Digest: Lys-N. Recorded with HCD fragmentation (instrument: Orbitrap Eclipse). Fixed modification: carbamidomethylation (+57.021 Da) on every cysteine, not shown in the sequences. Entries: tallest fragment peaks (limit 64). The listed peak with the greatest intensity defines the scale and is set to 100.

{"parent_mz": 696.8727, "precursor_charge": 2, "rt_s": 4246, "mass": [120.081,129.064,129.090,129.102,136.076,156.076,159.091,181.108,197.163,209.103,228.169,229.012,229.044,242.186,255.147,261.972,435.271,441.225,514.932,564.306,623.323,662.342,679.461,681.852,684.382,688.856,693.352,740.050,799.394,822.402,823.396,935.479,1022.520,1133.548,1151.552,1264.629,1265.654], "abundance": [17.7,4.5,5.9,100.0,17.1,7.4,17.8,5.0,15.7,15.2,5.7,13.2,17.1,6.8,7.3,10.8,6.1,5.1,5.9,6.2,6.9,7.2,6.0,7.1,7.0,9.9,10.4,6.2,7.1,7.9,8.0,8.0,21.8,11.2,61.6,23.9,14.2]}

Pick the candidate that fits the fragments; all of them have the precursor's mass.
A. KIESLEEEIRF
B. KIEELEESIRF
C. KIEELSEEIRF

Option A.

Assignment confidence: almost certain, 99%
Explained peaks: y9+ = 1151.552, y10+ = 1264.629, y8+ = 1022.520, imm(F) = 120.081, y9-H2O+ = 1133.548, y5+ = 693.352, y7+ = 935.479, y6+ = 822.402, b2+ = 242.186, y4+ = 564.306, y3+ = 435.271